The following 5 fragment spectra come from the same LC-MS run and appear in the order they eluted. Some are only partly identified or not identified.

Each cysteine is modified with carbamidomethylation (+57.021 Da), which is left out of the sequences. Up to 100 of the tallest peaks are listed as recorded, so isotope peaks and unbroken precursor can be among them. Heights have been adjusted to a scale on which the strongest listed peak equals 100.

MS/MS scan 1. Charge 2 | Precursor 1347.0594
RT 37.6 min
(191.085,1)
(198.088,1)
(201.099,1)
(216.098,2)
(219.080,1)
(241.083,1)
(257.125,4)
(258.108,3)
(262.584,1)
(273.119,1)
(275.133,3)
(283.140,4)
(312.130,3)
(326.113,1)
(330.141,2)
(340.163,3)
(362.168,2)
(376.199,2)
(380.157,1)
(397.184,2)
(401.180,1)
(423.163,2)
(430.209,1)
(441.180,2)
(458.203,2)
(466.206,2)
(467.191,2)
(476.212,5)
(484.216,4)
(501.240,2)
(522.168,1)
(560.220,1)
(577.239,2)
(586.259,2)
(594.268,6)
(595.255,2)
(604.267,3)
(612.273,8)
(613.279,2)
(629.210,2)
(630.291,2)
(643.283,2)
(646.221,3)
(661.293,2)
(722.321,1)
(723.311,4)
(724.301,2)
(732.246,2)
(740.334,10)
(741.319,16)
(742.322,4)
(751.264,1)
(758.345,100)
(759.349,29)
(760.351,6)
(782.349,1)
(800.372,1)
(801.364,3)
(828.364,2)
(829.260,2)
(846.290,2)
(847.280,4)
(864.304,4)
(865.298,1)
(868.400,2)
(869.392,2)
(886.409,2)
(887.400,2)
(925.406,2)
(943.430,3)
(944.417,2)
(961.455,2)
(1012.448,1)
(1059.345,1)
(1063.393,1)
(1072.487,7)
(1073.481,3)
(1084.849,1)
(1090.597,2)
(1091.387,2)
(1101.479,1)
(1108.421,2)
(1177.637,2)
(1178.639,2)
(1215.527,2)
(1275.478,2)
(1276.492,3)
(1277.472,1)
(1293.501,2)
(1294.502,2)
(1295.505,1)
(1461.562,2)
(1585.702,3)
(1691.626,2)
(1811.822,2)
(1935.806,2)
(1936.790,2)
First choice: SMMGDGGNNPFGGAGGAGGASGQPGQGGSQQ 90%
Identified fragments:
- a2, 191.085
- int(SQ-H2O), 198.088
- int(SQ), 216.098
- b2, 219.080
- y2-H2O, 257.125
- y2-NH3, 258.108
- int(SGQ), 273.119
- y2, 275.133
- int(GQP), 283.140
- int(QGGS), 330.141
- int(GQPG), 340.163
- y3, 362.168
- int(PGQGG), 397.184
- y4-H2O, 401.180
- int(PFGGA), 430.209
- y5-H2O, 458.203
- y5, 476.212
- int(PGQGGS), 484.216
- b5, 522.168
- y6-H2O, 586.259
- y6, 604.267
- y7-H2O, 643.283
- y7, 661.293
- b8-H2O, 732.246
- y8-H2O, 740.334
- y8-NH3, 741.319
- y8-NH3 isotope, 742.322
- y8, 758.345
- y8 isotope, 759.349
- y8 2nd isotope, 760.351
- b9-H2O, 846.290
- b9-NH3, 847.280
- b9, 864.304
- y9-H2O, 868.400
- y9-NH3, 869.392
- y9, 886.409
- y10-H2O, 925.406
- y10, 943.430
- y11-H2O, 1012.448
- b11-NH3, 1091.387
- y12, 1101.479
- b11, 1108.421
- y14, 1215.527
- b14-H2O, 1275.478
- b14-NH3, 1276.492
- b14, 1293.501
- b14 isotope, 1294.502
- b14 2nd isotope, 1295.505
- b17-NH3, 1461.562
- y20, 1585.702
- y22-H2O, 1811.822
- b23, 1935.806

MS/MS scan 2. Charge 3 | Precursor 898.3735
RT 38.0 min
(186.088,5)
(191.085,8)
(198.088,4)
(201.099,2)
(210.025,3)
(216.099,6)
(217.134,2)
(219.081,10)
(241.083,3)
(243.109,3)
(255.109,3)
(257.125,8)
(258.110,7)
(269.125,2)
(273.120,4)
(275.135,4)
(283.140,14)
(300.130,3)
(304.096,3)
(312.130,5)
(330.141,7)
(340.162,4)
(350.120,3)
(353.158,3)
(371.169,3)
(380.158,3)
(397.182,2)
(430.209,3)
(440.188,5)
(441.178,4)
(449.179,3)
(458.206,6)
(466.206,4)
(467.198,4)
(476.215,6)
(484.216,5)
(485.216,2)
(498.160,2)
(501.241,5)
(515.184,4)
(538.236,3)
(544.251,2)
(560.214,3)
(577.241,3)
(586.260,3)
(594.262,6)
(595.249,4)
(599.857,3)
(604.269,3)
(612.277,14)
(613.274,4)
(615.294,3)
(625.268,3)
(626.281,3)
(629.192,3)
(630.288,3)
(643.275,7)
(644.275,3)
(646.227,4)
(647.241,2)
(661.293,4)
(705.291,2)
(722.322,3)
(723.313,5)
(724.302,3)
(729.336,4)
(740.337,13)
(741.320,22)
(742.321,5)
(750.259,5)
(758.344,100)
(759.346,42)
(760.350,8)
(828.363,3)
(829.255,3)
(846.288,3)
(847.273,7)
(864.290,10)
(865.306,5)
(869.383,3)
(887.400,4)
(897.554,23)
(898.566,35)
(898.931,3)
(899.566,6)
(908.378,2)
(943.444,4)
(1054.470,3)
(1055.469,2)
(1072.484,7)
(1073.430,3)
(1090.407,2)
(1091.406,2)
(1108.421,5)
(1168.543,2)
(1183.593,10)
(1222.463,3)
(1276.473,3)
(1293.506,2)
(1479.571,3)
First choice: SMMGDGGNNPFGGAGGAGGASGQPGQGGSQQ 90%
Identified fragments:
- int(GQ), 186.088
- a2, 191.085
- int(SQ-H2O), 198.088
- int(SQ), 216.099
- b2, 219.081
- int(GQG), 243.109
- int(SGQ-H2O), 255.109
- y2-H2O, 257.125
- y2-NH3, 258.110
- int(SGQ), 273.120
- y2, 275.135
- int(GQP), 283.140
- int(GQGG), 300.130
- int(MGD), 304.096
- int(QGGS), 330.141
- int(GQPG), 340.162
- b3, 350.120
- int(PGQGG), 397.182
- int(PFGGA), 430.209
- y5-H2O, 458.206
- y5, 476.215
- int(PGQGGS), 484.216
- int(PGQGGS) isotope, 485.216
- y6-H2O, 586.260
- y6, 604.269
- y7-H2O, 643.275
- y7-H2O isotope, 644.275
- y7, 661.293
- y8-H2O, 740.337
- y8-NH3, 741.320
- y8-NH3 isotope, 742.321
- b8, 750.259
- y8, 758.344
- y8 isotope, 759.346
- y8 2nd isotope, 760.350
- b9-H2O, 846.288
- b9-NH3, 847.273
- b9, 864.290
- y9-NH3, 869.383
- b11-H2O, 1090.407
- b11-NH3, 1091.406
- b11, 1108.421
- b13, 1222.463
- b14-NH3, 1276.473
- b14, 1293.506

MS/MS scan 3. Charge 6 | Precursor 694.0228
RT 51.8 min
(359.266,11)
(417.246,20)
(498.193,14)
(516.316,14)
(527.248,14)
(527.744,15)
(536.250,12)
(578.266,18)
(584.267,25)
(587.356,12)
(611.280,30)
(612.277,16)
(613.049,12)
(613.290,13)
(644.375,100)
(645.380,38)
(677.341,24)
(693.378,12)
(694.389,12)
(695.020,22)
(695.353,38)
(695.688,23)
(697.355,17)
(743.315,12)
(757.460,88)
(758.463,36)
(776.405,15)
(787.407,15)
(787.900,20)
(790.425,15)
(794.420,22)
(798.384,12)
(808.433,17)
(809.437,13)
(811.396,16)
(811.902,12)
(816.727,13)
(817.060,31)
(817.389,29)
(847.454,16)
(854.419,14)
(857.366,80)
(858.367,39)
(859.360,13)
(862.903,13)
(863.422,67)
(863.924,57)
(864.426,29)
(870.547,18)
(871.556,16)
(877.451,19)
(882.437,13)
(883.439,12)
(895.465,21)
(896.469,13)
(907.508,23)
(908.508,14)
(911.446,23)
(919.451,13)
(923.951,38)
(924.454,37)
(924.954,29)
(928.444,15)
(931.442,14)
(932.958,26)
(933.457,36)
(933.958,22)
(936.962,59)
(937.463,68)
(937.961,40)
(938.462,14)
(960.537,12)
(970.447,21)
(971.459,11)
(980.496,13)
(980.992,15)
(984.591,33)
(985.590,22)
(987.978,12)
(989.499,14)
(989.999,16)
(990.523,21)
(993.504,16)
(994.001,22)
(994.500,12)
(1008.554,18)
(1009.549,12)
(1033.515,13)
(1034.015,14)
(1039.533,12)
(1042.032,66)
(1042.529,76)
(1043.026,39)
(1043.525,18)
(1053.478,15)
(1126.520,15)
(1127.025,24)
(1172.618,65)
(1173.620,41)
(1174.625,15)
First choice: GTDPKDENITVVGGHSGVTIVPLFSQSNHPDLSSNAELVK 90%
Identified fragments:
- y3, 359.266
- b10-H2O++, 527.248
- b10-NH3++, 527.744
- b10++, 536.250
- int(PKDEN), 584.267
- int(PKDENI), 697.355
- b7, 743.315
- y15-NH3++, 811.396
- y15-NH3++ isotope, 811.902
- y8, 847.454
- y16-H2O++, 854.419
- b8, 857.366
- b8 isotope, 858.367
- y16++, 863.422
- y16++ isotope, 863.924
- y16++ 2nd isotope, 864.426
- b18++, 882.437
- b19-H2O++, 923.951
- b19-H2O++ isotope, 924.454
- b19-H2O++ 2nd isotope, 924.954
- y17-NH3++, 928.444
- b19++, 932.958
- b19++ isotope, 933.457
- b19++ 2nd isotope, 933.958
- y17++, 936.962
- y17++ isotope, 937.463
- y17++ 2nd isotope, 937.961
- y17++ 3rd isotope, 938.462
- y9, 960.537
- b9, 970.447
- b9 isotope, 971.459
- b20-H2O++, 980.496
- b20-H2O++ isotope, 980.992
- b20++, 989.499
- b20++ isotope, 989.999
- y18++, 993.504
- y18++ isotope, 994.001
- y18++ 2nd isotope, 994.500
- y19-NH3++, 1033.515
- y19-NH3++ isotope, 1034.015
- y19++, 1042.032
- y19++ isotope, 1042.529
- y19++ 2nd isotope, 1043.026
- y19++ 3rd isotope, 1043.525
- b10-H2O, 1053.478
- y11, 1172.618
- y11 isotope, 1173.620
- y11 2nd isotope, 1174.625

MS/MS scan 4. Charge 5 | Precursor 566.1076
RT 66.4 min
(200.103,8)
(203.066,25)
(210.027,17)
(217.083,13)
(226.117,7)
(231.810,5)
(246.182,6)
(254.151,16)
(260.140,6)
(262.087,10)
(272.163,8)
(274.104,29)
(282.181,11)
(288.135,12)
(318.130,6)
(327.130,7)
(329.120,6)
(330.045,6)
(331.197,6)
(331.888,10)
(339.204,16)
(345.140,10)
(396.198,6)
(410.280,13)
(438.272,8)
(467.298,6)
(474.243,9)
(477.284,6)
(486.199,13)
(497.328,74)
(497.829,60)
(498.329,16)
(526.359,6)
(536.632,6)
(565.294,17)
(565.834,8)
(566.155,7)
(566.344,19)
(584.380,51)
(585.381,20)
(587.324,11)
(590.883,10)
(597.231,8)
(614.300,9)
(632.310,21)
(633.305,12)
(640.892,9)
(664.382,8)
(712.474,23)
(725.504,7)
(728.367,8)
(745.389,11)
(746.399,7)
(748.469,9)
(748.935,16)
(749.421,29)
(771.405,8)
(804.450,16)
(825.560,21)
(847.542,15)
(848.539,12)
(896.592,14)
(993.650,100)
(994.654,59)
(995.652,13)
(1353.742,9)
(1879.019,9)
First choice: GTIVM[Oxidation]NLLSDAAQSETWPAIKPQLVK 90%
Identified fragments:
- int(AQ), 200.103
- int(SD), 203.066
- int(SE), 217.083
- y2, 246.182
- b3-H2O, 254.151
- int(TW-CO), 260.140
- int(M[Oxidation]N), 262.087
- b3, 272.163
- int(SDA), 274.104
- int(PAI), 282.181
- int(TW), 288.135
- int(SET), 318.130
- int(QSE-H2O), 327.130
- y9+++, 331.888
- int(PQL), 339.204
- int(QSE), 345.140
- int(PAIK), 410.280
- int(PQLV), 438.272
- int(IKPQ), 467.298
- int(IVM[Oxidation]N), 474.243
- y9++, 497.328
- y9++ isotope, 497.829
- y9++ 2nd isotope, 498.329
- y5, 584.380
- y5 isotope, 585.381
- b6-H2O, 614.300
- b6, 632.310
- y11++, 640.892
- y6, 712.474
- b7-NH3, 728.367
- b7, 745.389
- y13++, 748.935
- y14-NH3++, 804.450
- y7, 825.560
- y8, 896.592
- y9, 993.650
- y9 isotope, 994.654
- y9 2nd isotope, 995.652

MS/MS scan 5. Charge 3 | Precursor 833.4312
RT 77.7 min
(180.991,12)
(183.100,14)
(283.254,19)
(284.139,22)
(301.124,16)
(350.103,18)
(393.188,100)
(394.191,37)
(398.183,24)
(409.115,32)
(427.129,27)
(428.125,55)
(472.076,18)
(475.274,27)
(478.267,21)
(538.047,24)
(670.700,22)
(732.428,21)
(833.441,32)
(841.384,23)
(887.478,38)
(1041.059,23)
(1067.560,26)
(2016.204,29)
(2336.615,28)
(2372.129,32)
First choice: EPIGVCGQIIPWNFPLAMAAWK 60% / another sequence or form 40%
Identified fragments:
- int(PWN), 398.183
- y4, 475.274
- b5-H2O, 478.267
- b8, 841.384
- y8, 887.478
- b10, 1067.560

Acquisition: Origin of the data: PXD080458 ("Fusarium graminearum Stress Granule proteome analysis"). Origin (species): Fusarium graminearum. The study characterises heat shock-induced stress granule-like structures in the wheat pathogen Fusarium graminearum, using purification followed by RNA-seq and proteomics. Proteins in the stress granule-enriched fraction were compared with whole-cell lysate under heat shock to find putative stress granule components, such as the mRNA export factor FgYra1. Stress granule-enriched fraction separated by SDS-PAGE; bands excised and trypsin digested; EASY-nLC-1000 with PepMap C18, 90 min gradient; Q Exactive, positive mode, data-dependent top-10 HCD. The sample: extract: stress granule-enriched fraction. Enzyme: trypsin. Instrument for these spectra: Q Exactive.